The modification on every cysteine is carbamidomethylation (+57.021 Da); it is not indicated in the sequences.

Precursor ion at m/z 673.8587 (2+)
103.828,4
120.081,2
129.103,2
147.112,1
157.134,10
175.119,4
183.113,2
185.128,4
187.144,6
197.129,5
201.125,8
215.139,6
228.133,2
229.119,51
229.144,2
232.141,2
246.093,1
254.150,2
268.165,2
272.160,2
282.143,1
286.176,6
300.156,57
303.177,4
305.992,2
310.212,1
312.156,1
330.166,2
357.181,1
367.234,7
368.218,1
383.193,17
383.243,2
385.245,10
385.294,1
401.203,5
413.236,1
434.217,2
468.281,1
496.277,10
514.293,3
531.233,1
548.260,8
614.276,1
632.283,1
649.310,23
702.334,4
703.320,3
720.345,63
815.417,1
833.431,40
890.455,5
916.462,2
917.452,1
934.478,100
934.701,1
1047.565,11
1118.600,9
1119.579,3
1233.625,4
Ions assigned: 175.119 = y1 +R | 232.141 = y2 +G | 303.177 = y3 +A | 434.217 = y4 +M | 548.260 = y5 +N | 649.310 = y6 +T | 720.345 = y7 +A | 833.431 = y8 +I | 934.478 = y9 +T | 1047.565 = y10 +I | 1118.600 = y11 +A | 1233.625 = y12 +D | 229.119 = b2 +LD | 300.156 = b3 +A | 413.236 = b4 +I | 514.293 = b5 +T | 531.233 = y5-NH3 | 632.283 = y6-NH3 | 702.334 = y7-H2O | 703.320 = y7-NH3 | 815.417 = y8-H2O | 916.462 = y9-H2O | 917.452 = y9-NH3 | 282.143 = b3-H2O | 496.277 = b5-H2O | 201.125 = a2 | 272.160 = a3 | 385.245 = a4 | 157.134 = int. AI-CO | 185.128 = int. AI | 187.144 = int. IT-CO | 197.129 = int. IT-H2O | 215.139 = int. IT | 246.093 = int. NM | 268.165 = int. AIT-H2O | 286.176 = int. AIT | 401.203 = int. DAIT
Peptide matches: {"LDAITIATNMAGR": "99%"}
Formula: C56H99N17O19S | Theoretical neutral mass: 1345.7024 Da | Precursor error: +0.3 ppm | Matched intensity: 88% | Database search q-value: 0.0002 | Protein's organism: Clostridioides difficile | Residues whose order the peaks leave open: none

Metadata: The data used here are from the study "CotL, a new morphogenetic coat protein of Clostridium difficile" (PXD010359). Sample from Clostridioides difficile 630. Conditions of this sample: strain: 630; material: spores; extract: total spore proteins, urea 8 M. Proteolysis: trypsin. For these measurements the instrument was Q Exactive HF and fragmentation was done by HCD.